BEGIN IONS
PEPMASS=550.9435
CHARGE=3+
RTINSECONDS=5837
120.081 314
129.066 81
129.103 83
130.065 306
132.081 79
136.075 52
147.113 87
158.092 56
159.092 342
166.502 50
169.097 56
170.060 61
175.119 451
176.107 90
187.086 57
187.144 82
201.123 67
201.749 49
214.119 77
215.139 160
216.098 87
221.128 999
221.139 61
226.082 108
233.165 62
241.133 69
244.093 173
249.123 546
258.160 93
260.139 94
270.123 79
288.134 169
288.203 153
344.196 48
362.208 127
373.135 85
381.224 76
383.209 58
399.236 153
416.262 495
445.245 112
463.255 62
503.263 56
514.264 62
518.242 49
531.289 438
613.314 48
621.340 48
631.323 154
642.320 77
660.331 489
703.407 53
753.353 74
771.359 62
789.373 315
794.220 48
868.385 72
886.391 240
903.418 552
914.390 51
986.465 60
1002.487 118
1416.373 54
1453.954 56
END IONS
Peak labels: 175.119 = y1, 288.203 = y2, 416.262 = y3, 531.289 = y4, 660.331 = y5, 789.373 = y6, 903.418 = y7, 1002.487 = y8, 249.123 = b2, 362.208 = b3, 463.255 = b4, 158.092 = y1-NH3, 399.236 = y3-NH3, 514.264 = y4-NH3, 642.320 = y5-H2O, 771.359 = y6-H2O, 886.391 = y7-NH3, 344.196 = b3-H2O, 445.245 = b4-H2O, 631.323 = b5-H2O, 221.128 = a2, 187.144 = internal LT-CO, 214.119 = internal VN, 215.139 = internal LT, 216.098 = internal NE-CO, 226.082 = internal NE-H2O, 244.093 = internal NE, 260.139 = internal TW-CO, 270.123 = internal TW-H2O, 288.134 = internal TW, 373.135 = internal NEE, 120.081 = imm F, 159.092 = imm W
Best hit: TFLTWVNEEDQLR - firm, 99%
Mods: none; Formula: C74H111N19O24; Theoretical neutral mass: 1649.8049 Da; Explained intensity: 77%; Cleavages seen: 11 of 12; Termini: one end was not made by the enzyme; Residues the ladder does not order: T1-F2

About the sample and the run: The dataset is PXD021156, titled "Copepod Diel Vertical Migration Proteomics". Sample details: organism: Pleuromamma xiphias; material: whole body (single copepod); setting: open ocean, subtropical Atlantic, plankton tow. Digestion: trypsin. Spectra were recorded on Q Exactive using HCD fragmentation.